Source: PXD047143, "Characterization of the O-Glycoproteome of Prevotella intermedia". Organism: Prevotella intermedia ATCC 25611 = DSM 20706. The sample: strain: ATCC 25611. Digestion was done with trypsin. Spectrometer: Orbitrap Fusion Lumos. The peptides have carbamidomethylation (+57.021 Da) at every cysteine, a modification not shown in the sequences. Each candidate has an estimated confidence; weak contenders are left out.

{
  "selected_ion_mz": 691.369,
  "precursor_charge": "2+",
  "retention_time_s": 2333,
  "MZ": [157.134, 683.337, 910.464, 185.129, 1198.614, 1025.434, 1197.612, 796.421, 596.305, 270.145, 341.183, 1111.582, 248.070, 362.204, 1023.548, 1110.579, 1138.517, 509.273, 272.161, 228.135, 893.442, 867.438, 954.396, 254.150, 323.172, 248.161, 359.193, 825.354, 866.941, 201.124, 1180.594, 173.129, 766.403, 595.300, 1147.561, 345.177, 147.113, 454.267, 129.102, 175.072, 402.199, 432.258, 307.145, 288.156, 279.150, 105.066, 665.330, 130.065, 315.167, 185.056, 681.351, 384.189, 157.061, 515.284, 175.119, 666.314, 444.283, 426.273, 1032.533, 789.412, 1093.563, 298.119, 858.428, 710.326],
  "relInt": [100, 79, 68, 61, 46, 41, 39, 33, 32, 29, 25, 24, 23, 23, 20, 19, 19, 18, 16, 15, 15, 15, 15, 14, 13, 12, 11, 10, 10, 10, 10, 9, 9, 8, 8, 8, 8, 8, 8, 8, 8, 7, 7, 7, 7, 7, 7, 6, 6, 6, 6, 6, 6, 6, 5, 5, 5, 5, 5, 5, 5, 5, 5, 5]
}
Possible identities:
- ALSSLNLSSFNTK (confident)
Formula: C60H100N16O21
Calculated mass: 1380.7249 Da
Bonds covered: 11 of 12
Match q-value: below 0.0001
Residues whose order the peaks leave open: A1-L2
Labelled peaks: 129.102 y1-H2O, 147.113 y1, 157.061 internal-SS-H2O, 157.134 a2, 173.129 internal-LS-CO, 175.072 internal-SS, 185.129 b2, 201.124 internal-LS, 228.135 internal-LN, 248.161 y2, 254.150 b3-H2O, 270.145 internal-LSS-H2O, 272.161 b3, 288.156 internal-LSS, 315.167 internal-SLN, 341.183 b4-H2O, 345.177 y3-NH3, 359.193 b4, 362.204 y3, 402.199 internal-SSLN, 454.267 b5-H2O, 509.273 y4, 596.305 y5, 665.330 y6-H2O, 666.314 y6-NH3, 683.337 y6, 796.421 y7, 893.442 y8-NH3, 910.464 y8, 1023.548 y9, 1093.563 y10-NH3, 1110.579 y10, 1111.582 y10 iso1, 1180.594 y11-NH3, 1197.612 y11, 1198.614 y11 iso1